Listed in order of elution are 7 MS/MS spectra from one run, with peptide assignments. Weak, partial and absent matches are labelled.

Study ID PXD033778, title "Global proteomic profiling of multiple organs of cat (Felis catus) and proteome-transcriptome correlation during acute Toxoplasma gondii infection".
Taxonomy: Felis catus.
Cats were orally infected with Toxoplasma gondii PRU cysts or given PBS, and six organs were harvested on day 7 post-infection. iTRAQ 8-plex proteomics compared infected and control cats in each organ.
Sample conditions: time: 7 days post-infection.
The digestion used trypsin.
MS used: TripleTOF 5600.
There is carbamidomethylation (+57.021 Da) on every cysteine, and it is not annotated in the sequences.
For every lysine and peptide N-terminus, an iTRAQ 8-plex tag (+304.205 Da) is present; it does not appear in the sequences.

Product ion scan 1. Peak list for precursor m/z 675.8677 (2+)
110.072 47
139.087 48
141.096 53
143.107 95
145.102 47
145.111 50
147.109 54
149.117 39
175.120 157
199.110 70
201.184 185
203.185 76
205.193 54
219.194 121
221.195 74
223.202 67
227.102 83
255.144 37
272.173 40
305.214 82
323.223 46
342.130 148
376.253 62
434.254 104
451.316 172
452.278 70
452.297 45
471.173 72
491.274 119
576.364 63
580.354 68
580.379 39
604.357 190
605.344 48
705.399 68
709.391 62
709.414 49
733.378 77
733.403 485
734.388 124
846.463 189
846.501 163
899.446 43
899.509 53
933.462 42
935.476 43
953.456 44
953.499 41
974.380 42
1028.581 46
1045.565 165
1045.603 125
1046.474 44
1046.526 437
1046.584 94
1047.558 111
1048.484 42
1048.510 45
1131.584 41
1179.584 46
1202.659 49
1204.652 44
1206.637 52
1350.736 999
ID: FVNPEDVAR (0.50)
What each peak is:
- 1350.736: precursor
- 175.120: y1
- 305.214: intact tag
- 452.278: b1
- 899.446: y8

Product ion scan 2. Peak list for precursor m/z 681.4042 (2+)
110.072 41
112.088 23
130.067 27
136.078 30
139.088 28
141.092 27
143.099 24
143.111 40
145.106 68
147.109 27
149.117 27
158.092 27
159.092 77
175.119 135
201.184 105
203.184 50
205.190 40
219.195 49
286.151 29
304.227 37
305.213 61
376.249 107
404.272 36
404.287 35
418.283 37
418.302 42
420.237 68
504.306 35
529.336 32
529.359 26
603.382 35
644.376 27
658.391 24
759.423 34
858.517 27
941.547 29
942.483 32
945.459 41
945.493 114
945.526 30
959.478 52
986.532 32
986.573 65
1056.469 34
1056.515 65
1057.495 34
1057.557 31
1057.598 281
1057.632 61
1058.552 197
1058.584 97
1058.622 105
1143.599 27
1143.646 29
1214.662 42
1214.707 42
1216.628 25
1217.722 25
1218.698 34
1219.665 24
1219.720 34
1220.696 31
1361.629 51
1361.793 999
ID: AQVTELLQR (0.90)
Bonds covered: 6 of 8 | Protein match: Signal transducer and activator of transcription (STAT2, A0ABI7ZXY7) | Protein's organism: Felis catus
What each peak is:
- 175.119: y1
- 376.249: b1
- 986.573: y8
- 305.213: intact tag
- 504.306: b2
- 603.382: b3
- 759.423: y6
- 529.336: y4
- 286.151: y2-17
- 158.092: y1-17
- 858.517: y7
- 658.391: y5
- 112.088: Imm-R-17

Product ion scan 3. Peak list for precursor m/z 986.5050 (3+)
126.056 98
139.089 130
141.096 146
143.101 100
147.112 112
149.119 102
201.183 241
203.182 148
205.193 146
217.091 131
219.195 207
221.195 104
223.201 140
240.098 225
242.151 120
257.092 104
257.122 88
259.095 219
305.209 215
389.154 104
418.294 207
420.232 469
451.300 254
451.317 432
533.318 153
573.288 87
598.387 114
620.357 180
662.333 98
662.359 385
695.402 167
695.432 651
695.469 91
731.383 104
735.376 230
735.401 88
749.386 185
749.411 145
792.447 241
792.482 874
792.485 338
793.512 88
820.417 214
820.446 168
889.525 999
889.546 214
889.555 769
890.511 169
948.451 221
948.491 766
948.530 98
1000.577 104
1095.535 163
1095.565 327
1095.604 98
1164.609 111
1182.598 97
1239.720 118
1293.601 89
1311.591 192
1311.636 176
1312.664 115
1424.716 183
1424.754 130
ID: DLESAQFSELQMEQQPPPFK (0.99)
Bonds covered: 15 of 19 | Protein match: Methyltransferase type 11 domain-containing protein (METTL7B, A0ABI7ZBF6) | Protein's organism: Felis catus
What each peak is:
- 948.491: b6
- 695.432: y3
- 420.232: b1
- 451.317: y1
- 662.359: b3
- 792.485: y4
- 1095.565: b7
- 305.209: intact tag
- 889.546: y5
- 749.386: b4
- 1424.716: b10
- 1311.636: b9
- 820.446: b5
- 533.318: b2
- 598.387: y2
- 731.383: b4-18
- 1000.577: y6-17
- 1182.598: b8
- 1293.601: b9-18

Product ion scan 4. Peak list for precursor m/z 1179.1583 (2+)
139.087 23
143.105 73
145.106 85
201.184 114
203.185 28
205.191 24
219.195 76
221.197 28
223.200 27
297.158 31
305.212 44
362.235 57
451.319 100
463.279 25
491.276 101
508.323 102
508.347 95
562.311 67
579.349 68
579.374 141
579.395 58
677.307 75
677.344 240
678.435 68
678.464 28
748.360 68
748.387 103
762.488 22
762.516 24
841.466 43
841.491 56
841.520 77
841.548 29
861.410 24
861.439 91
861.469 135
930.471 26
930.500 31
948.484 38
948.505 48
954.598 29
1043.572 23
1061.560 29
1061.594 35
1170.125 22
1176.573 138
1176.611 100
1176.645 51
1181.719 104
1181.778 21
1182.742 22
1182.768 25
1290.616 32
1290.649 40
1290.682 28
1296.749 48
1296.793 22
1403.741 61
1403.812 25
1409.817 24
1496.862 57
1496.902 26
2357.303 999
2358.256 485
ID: GEADALSLDGGLIYVAGK (0.99)
Bonds covered: 16 of 17 | Protein match: Lactotransferrin (LTF, A0ABI7ZHK1) | Protein's organism: Felis catus
What each peak is:
- 677.344: b4
- 579.374: y3
- 861.469: b6
- 1181.719: y9
- 748.387: b5
- 491.276: b2
- 451.319: y1
- 1176.611: b9
- 508.347: y2
- 841.520: y5
- 678.435: y4
- 562.311: b3
- 1403.741: b12
- 362.235: b1
- 1496.862: y12
- 1296.749: y10
- 305.212: intact tag
- 1290.649: b11
- 948.484: b7
- 1061.594: b8
- 954.598: y6
- 930.471: b7-18
- 463.279: a2
- 1409.817: y11
- 1043.572: b8-18

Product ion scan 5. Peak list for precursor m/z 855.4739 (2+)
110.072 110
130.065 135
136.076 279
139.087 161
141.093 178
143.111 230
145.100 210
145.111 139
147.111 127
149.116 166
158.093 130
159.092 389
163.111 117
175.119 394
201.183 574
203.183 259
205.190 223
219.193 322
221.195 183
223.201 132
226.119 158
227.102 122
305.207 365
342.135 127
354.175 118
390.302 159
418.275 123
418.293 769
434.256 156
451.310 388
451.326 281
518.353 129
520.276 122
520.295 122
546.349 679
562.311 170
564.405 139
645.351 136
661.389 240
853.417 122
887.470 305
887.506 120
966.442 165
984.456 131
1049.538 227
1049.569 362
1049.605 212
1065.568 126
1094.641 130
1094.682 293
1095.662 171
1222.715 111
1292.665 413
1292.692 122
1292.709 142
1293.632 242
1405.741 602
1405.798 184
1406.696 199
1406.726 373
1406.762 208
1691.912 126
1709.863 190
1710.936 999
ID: IQDYLQQLTGAR (0.90)
Bonds covered: 5 of 11 | Protein match: Glutaredoxin-1 (GLRX, A0ABI7WSP4) | Protein's organism: Felis catus
What each peak is:
- 418.293: b1
- 546.349: b2
- 1292.665: y11
- 175.119: y1
- 1049.569: y9
- 136.076: Imm-Y
- 661.389: b3
- 390.302: a1
- 158.093: y1-17
- 518.353: a2
- 1065.568: b6

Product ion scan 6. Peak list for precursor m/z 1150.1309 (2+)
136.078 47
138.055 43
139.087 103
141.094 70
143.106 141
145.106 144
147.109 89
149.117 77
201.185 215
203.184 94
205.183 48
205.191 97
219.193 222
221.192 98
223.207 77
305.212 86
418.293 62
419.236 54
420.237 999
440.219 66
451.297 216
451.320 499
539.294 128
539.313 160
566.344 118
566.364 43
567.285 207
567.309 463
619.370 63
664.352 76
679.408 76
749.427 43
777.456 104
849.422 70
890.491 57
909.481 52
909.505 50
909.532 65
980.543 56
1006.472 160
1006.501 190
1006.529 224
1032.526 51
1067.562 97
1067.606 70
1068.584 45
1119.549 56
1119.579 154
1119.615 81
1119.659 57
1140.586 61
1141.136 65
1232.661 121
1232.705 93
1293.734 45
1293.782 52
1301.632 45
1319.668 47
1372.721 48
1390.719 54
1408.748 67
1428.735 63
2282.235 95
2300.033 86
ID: DFPLNDLLSATELDK (0.99)
Bonds covered: 11 of 14 | Protein match: AAA+ ATPase domain-containing protein (DYNC1H1, A0ABI7XU61) | Protein's organism: Felis catus
What each peak is:
- 420.237: b1
- 451.320: y1
- 567.309: b2
- 1006.501: b6
- 539.313: a2
- 1232.661: b8
- 566.344: y2
- 777.456: b4
- 305.212: intact tag
- 1119.615: b7
- 664.352: b3
- 1067.606: y7
- 909.532: y5
- 1141.136: precursor-18(2+)
- 980.543: y6
- 1372.721: b10-18
- 1293.734: y9

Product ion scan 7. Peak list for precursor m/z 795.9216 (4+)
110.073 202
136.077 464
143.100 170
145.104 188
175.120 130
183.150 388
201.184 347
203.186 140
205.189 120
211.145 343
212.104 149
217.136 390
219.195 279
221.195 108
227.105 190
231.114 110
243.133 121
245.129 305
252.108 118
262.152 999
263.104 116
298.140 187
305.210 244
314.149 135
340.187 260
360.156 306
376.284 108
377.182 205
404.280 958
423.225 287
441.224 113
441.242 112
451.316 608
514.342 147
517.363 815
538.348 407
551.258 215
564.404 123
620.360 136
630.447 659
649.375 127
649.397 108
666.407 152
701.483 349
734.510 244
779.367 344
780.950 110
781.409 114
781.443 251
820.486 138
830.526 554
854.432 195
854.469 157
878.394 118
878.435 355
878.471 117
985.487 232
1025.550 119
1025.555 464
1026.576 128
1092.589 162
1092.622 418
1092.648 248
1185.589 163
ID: VILAEFDYNAQPLETFPFDQSK (0.99)
Bonds covered: 10 of 21 | Protein match: FAD/NAD(P)-binding domain-containing protein (CBLIF, A0ABI7X8H4) | Protein's organism: Felis catus
What each peak is:
- 404.280: b1
- 517.363: b2
- 630.447: b3
- 451.316: y1
- 830.526: b5
- 136.077: Imm-Y
- 1025.555: y6
- 1092.622: b7
- 538.348: y2
- 701.483: b4
- 360.156: int(PFD)
- 340.187: int(PLE)
- 305.210: intact tag
- 666.407: y3
- 649.375: y3-17
- 376.284: a1